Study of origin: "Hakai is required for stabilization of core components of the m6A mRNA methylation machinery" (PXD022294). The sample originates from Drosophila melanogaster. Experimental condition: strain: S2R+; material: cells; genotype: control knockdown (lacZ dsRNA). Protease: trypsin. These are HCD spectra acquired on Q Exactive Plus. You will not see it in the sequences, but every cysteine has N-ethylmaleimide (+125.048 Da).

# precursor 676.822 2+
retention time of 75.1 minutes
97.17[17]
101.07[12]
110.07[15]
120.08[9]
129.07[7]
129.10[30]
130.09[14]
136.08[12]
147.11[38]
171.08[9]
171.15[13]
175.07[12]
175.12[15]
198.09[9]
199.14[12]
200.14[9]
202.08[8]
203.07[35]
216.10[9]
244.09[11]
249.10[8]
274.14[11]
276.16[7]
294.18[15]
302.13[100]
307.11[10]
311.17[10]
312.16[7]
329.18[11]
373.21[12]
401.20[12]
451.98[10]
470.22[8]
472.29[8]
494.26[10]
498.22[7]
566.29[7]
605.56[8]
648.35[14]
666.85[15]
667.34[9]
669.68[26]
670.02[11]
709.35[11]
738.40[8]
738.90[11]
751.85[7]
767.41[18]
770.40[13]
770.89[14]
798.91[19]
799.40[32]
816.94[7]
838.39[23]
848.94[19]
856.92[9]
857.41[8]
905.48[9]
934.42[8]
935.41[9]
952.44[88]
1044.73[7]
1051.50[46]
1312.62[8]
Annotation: {"101.07": "imm Q", "120.08": "imm F", "129.10": "y1-H2O", "130.09": "y1-NH3", "147.11": "y1", "171.15": "int. VV-CO", "175.07": "a2", "198.09": "int. QS-H2O", "199.14": "int. VV", "203.07": "b2", "216.10": "int. QS", "244.09": "int. NE", "274.14": "a3", "294.18": "y2", "302.13": "b3", "373.21": "a4", "401.20": "b4", "494.26": "y4", "498.22": "b5-NH3", "709.35": "y6", "838.39": "y7", "934.42": "y8-H2O", "935.41": "y8-NH3", "952.44": "y8", "1051.50": "y9"}
Interpretation: SDVVNEQSAEFK
Confidence: 0.99
Calculated monoisotopic mass: 1351.6256 Da; Share of listed intensity explained: 55%; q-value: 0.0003